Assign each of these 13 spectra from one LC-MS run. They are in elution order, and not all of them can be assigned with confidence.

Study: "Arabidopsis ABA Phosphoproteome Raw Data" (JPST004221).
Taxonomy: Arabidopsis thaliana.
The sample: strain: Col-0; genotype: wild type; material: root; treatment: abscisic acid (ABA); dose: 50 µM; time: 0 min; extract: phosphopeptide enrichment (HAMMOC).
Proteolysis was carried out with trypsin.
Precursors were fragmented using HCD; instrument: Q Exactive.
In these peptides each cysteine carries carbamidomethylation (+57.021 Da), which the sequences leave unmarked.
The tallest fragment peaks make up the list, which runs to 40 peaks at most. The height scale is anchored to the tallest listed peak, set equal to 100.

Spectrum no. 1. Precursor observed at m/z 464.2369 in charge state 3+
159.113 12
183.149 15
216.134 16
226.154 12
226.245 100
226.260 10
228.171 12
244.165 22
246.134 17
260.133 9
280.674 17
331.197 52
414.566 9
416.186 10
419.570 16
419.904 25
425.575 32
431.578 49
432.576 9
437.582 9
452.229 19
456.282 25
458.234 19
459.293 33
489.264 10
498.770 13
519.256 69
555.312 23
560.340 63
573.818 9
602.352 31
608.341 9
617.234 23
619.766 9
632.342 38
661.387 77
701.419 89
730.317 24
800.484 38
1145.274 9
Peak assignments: 216.13 b2, 226.15 y2-H2O, 244.17 y2, 260.13 b5-H3PO4^2+, 280.67 y5^2+, 331.20 y6^2+, 416.19 b7^2+, 431.58 parent-H3PO4^3+, 458.23 parent-H2O^3+, 459.29 y4, 519.26 b5-H3PO4, 560.34 y5, 617.23 b5, 632.34 b6-H3PO4, 661.39 y6, 730.32 b6
Best match: KSYS(+79.97)ALTTSKPK (fairly high, 90%); alternatively KS(+79.97)YSALTTSKPK (very low, 10%)
Same sequence; the site is what is uncertain.
Formula: C58H100N15O22P
Likely also present: KVVISAPSK (2+, m/z 464.79): 228.17 b2, 489.26 y5, 602.35 y6, 701.42 y7, 800.48 y8

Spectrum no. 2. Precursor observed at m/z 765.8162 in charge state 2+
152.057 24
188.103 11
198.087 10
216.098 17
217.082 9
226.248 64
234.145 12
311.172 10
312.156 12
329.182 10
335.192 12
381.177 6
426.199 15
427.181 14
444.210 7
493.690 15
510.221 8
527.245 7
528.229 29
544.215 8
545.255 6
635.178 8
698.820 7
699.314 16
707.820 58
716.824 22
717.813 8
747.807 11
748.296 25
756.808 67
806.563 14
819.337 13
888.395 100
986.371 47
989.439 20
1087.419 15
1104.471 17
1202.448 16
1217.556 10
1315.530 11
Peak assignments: 188.10 a2, 198.09 b2-H2O, 216.10 b2, 217.08 int DT, 234.15 y2, 311.17 b3-H2O, 312.16 b3-NH3, 329.18 b3, 335.19 y3, 426.20 b4-H2O, 427.18 b4-NH3, 444.21 b4, 493.69 y8^2+, 527.25 b5-H2O, 528.23 b5-NH3, 544.22 y9^2+, 545.26 b5, 716.82 parent-H3PO4^2+, 756.81 parent-H2O^2+, 888.40 y8-H3PO4, 986.37 y8, 989.44 y9-H3PO4, 1087.42 y9, 1104.47 y10-H3PO4, 1202.45 y10, 1217.56 y11-H3PO4, 1315.53 y11
Best match: QSLDTPS(+79.97)EEETSK (fairly high, 90%); alternatively QSLDTPSEEET(+79.97)SK (very low, 5%)
Same sequence; the site is what is uncertain.
Formula: C58H96N15O31P

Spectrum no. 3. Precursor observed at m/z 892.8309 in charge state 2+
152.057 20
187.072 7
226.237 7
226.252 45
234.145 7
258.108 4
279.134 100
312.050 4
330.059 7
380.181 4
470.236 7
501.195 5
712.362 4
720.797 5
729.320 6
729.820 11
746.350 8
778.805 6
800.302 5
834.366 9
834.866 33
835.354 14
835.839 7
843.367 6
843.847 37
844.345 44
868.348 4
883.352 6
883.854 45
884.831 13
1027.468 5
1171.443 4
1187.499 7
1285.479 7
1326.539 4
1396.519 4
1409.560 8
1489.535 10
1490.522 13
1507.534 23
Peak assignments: 470.24 y4, 712.36 y6, 843.85 parent-H3PO4^2+, 844.35 parent-H3PO4^2+ isotope, 1027.47 y9, 1326.54 y12-H2O
Best match: S(+79.97)GESDSDAEDLEHADK (very low, 35%); alternatively SGESDS(+79.97)DAEDLEHADK (very low, 15%); alternatively SGES(+79.97)DSDAEDLEHADK (very low, 5%)
Same sequence; the site is what is uncertain.

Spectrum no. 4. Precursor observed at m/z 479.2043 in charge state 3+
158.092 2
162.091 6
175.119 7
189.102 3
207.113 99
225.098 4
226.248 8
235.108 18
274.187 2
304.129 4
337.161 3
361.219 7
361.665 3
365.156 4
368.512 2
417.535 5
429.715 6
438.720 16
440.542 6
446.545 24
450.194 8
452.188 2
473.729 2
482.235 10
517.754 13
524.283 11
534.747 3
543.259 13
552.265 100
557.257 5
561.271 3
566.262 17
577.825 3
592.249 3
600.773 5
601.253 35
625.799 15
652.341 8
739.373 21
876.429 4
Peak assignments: 158.09 y1-NH3, 175.12 y1, 207.11 a2, 225.10 int SH, 235.11 b2, 274.19 y2, 304.13 b3-H3PO4, 361.22 y3, 429.72 y7-H2O^2+, 438.72 y7^2+, 446.55 parent-H3PO4^3+, 450.19 y11^3+, 482.24 y8^2+, 517.75 y9^2+, 524.28 y4, 552.27 y10-H3PO4^2+, 592.25 y10-H2O^2+, 601.25 y10^2+, 625.80 y11-H3PO4^2+, 652.34 y5, 739.37 y6, 876.43 y7
Best match: SFS(+79.97)ASHSQYSVR (high, 99%)
Formula: C58H87N18O23P

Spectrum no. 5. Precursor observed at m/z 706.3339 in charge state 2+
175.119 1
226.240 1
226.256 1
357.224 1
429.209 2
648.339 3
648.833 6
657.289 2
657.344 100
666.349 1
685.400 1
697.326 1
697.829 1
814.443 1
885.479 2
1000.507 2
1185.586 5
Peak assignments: 175.12 y1, 357.22 y3-H3PO4, 429.21 b4, 657.34 parent-H3PO4^2+, 685.40 y6-H3PO4, 697.33 parent-H2O^2+, 697.83 parent-NH3^2+, 814.44 y7-H3PO4, 885.48 y8-H3PO4, 1000.51 y9-H3PO4, 1185.59 y11-H3PO4
Best match: KGQDAEQSLLS(+79.97)R (fairly high, 85%); alternatively KGQDAEQS(+79.97)LLSR (very low, 15%)
Same sequence; the site is what is uncertain.
Formula: C54H95N18O24P

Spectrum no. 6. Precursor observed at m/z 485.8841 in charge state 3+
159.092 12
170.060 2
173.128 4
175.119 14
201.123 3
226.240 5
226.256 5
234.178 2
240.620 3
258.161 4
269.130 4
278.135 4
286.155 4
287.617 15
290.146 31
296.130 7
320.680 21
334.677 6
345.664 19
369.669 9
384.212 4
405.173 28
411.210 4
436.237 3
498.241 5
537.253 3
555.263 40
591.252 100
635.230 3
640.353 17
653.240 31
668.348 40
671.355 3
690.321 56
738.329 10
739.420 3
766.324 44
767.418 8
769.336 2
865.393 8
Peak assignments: 159.09 imm. W, 175.12 y1, 258.16 int VW-CO, 278.14 b6-H3PO4^2+, 286.16 int VW, 287.62 y4-NH3^2+, 290.15 y2, 296.13 y4^2+, 334.68 b7-H3PO4^2+, 345.66 y5^2+, 384.21 b8-H3PO4^2+, 405.17 y3, 411.21 b4-H3PO4, 498.24 b5-H3PO4, 537.25 y10-H3PO4^2+, 555.26 b6-H3PO4, 591.25 y4, 635.23 b6-H2O, 653.24 b6, 668.35 b7-H3PO4, 690.32 y5, 738.33 a7, 766.32 b7, 767.42 b8-H3PO4, 865.39 b8
Best match: RQGS(+79.97)SGIVWDDR (fairly high, 85%); alternatively RQGSS(+79.97)GIVWDDR (very low, 15%)
Same sequence; the site is what is uncertain.
Formula: C57H91N20O23P

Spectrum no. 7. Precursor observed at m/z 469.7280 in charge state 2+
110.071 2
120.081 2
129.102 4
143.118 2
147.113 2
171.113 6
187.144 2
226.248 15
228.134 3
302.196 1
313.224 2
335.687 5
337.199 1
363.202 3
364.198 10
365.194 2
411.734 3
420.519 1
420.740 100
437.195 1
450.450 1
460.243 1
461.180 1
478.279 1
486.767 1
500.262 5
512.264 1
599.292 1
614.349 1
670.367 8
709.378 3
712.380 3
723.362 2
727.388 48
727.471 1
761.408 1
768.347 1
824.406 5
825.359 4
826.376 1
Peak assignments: 110.07 imm. H, 120.08 imm. F, 129.10 y1-H2O, 143.12 a2, 147.11 y1, 171.11 b2, 228.13 b3, 335.69 y6-H3PO4^2+, 363.20 y3-H3PO4, 364.20 y7-H3PO4^2+, 365.19 int GGLH, 420.74 parent-H3PO4^2+, 461.18 y3, 478.28 b5, 500.26 y4-H3PO4, 670.37 y6-H3PO4, 727.39 y7-H3PO4, 768.35 y6, 825.36 y7
Best match: IGGLHFS(+79.97)K (high, 99%)
Formula: C40H64N11O13P

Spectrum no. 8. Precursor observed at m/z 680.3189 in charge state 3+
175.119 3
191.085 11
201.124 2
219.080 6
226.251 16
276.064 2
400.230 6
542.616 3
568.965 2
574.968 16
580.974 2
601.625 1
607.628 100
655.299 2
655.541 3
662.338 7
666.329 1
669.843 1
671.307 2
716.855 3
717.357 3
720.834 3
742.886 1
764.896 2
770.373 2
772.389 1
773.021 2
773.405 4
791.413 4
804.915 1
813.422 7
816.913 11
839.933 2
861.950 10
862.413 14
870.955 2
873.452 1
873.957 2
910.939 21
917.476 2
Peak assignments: 175.12 y1, 191.09 a2, 219.08 b2, 400.23 y3, 607.63 y15^3+, 671.31 y10^2+, 720.83 y11^2+, 764.90 y13-H3PO4^2+, 770.37 y12^2+, 813.42 y14-H3PO4^2+, 861.95 y15-H3PO4^2+, 862.41 y14^2+, 910.94 y15^2+
Best match: SMPPSVVYEQRPTS(+79.97)PQR (fairly high, 90%); alternatively SMPPSVVYEQRPT(+79.97)SPQR (very low, 10%)
Same sequence; the site is what is uncertain.
Formula: C84H136N25O30PS

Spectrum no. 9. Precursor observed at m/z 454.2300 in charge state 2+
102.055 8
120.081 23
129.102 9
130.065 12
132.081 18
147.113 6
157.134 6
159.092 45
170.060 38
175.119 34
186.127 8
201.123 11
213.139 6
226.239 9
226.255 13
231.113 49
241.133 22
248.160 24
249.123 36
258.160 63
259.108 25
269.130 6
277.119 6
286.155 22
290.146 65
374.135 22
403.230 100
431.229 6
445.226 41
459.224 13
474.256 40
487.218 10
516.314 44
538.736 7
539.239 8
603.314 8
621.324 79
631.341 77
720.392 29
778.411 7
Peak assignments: 102.06 a1, 120.08 imm. F, 175.12 y1, 249.12 a2, 259.11 b2-H2O, 277.12 b2, 290.15 y2, 374.14 b3-H2O, 403.23 y3, 445.23 parent-H2O^2+, 487.22 b4-H2O, 516.31 y4, 631.34 y5, 778.41 y6
Best match: EFDLIDR (fairly high, 95%)
Formula: C40H62N10O14
From protein: Peroxidase 57 (PER57, Q43729)
Organism: Arabidopsis thaliana

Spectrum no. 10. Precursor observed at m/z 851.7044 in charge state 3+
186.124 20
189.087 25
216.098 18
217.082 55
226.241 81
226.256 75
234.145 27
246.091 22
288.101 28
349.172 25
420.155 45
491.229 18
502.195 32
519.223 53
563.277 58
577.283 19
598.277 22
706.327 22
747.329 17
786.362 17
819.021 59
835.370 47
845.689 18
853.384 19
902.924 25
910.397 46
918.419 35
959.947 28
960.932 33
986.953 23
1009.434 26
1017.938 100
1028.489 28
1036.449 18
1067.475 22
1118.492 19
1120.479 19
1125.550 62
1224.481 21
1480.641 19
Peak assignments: 189.09 int ST, 216.10 int NT, 246.09 int MN, 288.10 b3-H2O, 420.16 b4, 491.23 a5, 502.20 b5-NH3, 519.22 b5, 563.28 y10^2+, 598.28 y5, 845.69 parent-H2O^3+, 853.38 y16^2+, 910.40 y18^2+, 960.93 y19^2+, 1009.43 y20-NH3^2+, 1017.94 y20^2+, 1028.49 y9, 1067.48 y21^2+, 1125.55 y10, 1480.64 y13
Best match: SSMNVNTGGGPASTS(+79.97)PPYGIHHASF (low, 60%); alternatively SSMNVNTGGGPAS(+79.97)TSPPYGIHHASF (very low, 25%); alternatively SSMNVNTGGGPAST(+79.97)SPPYGIHHASF (very low, 5%)
Same sequence; the site is what is uncertain.

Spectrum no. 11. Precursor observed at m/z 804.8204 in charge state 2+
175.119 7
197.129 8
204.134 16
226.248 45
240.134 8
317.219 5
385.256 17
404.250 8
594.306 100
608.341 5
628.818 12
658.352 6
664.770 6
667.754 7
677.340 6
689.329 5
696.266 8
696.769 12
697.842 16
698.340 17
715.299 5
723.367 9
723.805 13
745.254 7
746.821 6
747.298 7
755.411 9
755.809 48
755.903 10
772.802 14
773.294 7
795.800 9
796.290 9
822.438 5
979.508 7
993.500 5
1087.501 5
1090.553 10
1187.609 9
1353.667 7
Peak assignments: 204.13 y2, 317.22 y3, 404.25 y4, 594.31 y12^2+, 608.34 y6, 628.82 y13-H3PO4^2+, 723.37 y7, 822.44 y8, 993.50 y10, 1090.55 y11, 1187.61 y12
Best match: S(+79.97)SS(+79.97)PPGNVDGFSIGK (medium, 70%); alternatively SS(+79.97)S(+79.97)PPGNVDGFSIGK (very low, 20%); alternatively S(+79.97)S(+79.97)SPPGNVDGFSIGK (very low, 5%)
Same sequence; the site is what is uncertain.
From protein: DNA-damage-repair/toleration protein 111 (DRT111, P42698)
Organism: Arabidopsis thaliana

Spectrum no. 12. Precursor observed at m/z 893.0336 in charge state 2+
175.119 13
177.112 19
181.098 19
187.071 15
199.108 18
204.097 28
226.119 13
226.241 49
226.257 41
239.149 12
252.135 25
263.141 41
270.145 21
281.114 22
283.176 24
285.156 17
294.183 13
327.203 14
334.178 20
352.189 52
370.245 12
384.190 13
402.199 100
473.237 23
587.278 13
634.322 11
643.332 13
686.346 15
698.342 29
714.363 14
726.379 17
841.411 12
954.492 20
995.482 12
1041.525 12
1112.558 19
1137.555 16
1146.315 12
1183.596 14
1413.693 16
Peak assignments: nothing assigned
Best match: unknown

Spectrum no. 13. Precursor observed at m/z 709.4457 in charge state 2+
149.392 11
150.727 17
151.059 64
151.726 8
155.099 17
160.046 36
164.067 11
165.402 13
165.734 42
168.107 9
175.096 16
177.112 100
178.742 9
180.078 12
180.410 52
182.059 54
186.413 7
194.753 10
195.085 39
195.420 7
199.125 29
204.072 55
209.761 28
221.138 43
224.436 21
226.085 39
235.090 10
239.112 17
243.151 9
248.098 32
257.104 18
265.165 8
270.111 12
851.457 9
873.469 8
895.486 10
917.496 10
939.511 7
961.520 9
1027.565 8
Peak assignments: nothing assigned
Best match: not identified